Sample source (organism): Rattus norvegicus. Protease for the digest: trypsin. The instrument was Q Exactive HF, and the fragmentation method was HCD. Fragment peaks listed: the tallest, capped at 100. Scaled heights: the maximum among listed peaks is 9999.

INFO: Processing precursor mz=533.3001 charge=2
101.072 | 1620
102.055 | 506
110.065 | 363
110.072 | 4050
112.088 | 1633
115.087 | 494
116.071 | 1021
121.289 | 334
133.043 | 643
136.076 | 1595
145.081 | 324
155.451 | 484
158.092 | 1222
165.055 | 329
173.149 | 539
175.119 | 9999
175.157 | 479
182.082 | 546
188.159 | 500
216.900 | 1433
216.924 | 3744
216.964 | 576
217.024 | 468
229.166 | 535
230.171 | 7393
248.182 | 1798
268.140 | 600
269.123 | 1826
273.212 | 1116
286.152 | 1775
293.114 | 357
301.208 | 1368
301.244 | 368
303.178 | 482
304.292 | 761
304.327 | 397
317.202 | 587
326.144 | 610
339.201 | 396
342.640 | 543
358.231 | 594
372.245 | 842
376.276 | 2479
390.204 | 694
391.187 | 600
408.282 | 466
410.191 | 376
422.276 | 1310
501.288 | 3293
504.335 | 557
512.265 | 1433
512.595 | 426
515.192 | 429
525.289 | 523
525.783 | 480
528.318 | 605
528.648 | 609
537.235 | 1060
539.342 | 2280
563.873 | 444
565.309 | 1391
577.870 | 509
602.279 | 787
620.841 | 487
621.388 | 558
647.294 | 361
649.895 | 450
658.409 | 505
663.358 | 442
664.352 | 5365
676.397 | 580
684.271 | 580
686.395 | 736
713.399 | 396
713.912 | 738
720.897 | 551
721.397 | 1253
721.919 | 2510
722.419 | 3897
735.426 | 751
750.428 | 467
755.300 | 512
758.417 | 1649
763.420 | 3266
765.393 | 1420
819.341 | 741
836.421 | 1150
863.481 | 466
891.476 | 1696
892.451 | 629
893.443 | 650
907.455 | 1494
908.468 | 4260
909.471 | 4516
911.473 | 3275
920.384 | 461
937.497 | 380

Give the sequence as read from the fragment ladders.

The precursor m/z of 533.3001 at charge 2+ translates to a neutral mass of 1064.586 Da.

y series read C-terminus first; origin at water plus a proton (19.018):
y1 175.119: +156.101 = R
y2 303.178: +128.059 = Q
y4 565.309: +262.131 = a gap (could be V + Y, in either order)
y6 765.393: +200.084 = a gap (could be A + E, in either order)
From the end of the y ladder to the whole peptide (MH+): 300.20 = A with the terminal +229.16

b series (read from the N-terminus; start 1.007, a proton):
b1 301.208: +300.201 = A with the terminal +229.16
b2 372.245: +71.037 = A
b3 501.288: +129.043 = E
b4 664.352: +163.064 = Y
b5 763.420: +99.068 = V
b6 891.476: +128.056 = Q
From: last b ion; to: whole peptide (MH+ - H2O); difference: 156.11 = R

The peptide comes out as [+229.1629]-AAEYVQR, calculated mass 1064.582 Da.

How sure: 0.98
Peak annotations:
- 101.072: immonium Q
- 102.055: immonium E
- 112.088: immonium R-17
- 136.076: immonium Y
- 158.092: y1-17
- 175.119: y1
- 230.171: tag ion
- 273.212: a1
- 286.152: y2-17
- 301.208: b1
- 303.178: y2
- 372.245: b2
- 501.288: b3
- 565.309: y4
- 664.352: b4
- 735.426: a5
- 763.420: b5
- 765.393: y6
- 863.481: a6
- 891.476: b6